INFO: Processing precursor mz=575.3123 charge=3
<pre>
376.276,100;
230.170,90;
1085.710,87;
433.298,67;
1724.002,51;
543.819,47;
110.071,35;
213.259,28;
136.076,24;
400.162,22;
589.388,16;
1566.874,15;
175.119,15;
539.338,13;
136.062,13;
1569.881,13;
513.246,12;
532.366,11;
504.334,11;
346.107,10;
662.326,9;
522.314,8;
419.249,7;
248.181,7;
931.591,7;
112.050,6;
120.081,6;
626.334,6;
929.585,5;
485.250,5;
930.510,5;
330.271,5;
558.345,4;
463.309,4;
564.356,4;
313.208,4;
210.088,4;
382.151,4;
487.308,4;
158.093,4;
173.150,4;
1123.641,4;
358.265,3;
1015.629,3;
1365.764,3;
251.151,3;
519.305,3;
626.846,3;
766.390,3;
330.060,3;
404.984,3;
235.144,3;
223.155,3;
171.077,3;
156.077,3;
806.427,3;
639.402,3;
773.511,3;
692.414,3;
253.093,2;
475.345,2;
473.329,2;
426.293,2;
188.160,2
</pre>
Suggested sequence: FDHILYTGSTGVGK[+229.1629]
Confidence in the match: 99%
Molecular formula: C76[13C]4H123N18[15N]O23
Calculated mass: 1722.9144 Da
Error: +0.4 ppm
Intensity explained: 47%
Species: Homo sapiens
Order not shown by the fragments: F1-H3, Y6-T10
Peak identities:
<pre>
376.276,100 [y_1];
230.170,90 [intact tag];
1085.710,87 [?];
433.298,67 [y_2];
1724.002,51 [?];
543.819,47 [?];
110.071,35 [imm. H];
213.259,28 [?];
136.076,24 [imm. Y];
400.162,22 [b_3];
589.388,16 [y_4];
1566.874,15 [?];
175.119,15 [?];
539.338,13 [?];
136.062,13 [?];
1569.881,13 [?];
513.246,12 [b_4];
532.366,11 [y_3];
504.334,11 [?];
346.107,10 [?];
662.326,9 [?];
522.314,8 [?];
419.249,7 [?];
248.181,7 [?];
931.591,7 [?];
112.050,6 [?];
120.081,6 [imm. F];
626.334,6 [b_5];
929.585,5 [?];
485.250,5 [a_4];
930.510,5 [?];
330.271,5 [?];
558.345,4 [?];
463.309,4 [?];
564.356,4 [?];
313.208,4 [?];
210.088,4 [?];
382.151,4 [b_3-H2O];
487.308,4 [?];
158.093,4 [?];
173.150,4 [?];
1123.641,4 [?];
358.265,3 [y_1-H2O];
1015.629,3 [?];
1365.764,3 [?];
251.151,3 [?];
519.305,3 [?];
626.846,3 [?];
766.390,3 [?];
330.060,3 [?];
404.984,3 [?];
235.144,3 [?];
223.155,3 [?];
171.077,3 [?];
156.077,3 [?];
806.427,3 [?];
639.402,3 [?];
773.511,3 [?];
692.414,3 [?];
253.093,2 [?];
475.345,2 [?];
473.329,2 [?];
426.293,2 [?];
188.160,2 [?]
</pre>

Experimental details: Taxon: Homo sapiens. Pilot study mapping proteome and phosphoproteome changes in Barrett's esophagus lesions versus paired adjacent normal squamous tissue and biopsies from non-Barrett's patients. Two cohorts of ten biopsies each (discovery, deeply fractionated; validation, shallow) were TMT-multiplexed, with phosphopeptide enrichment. Sample details: material: esophageal biopsy; multiplexed: Barrett's esophagus, paired adjacent normal and non-Barrett's control biopsies. Proteolysis: trypsin. Mass spectrometer: Q Exactive HF-X. Note that fragments of known charge are reported as if singly charged.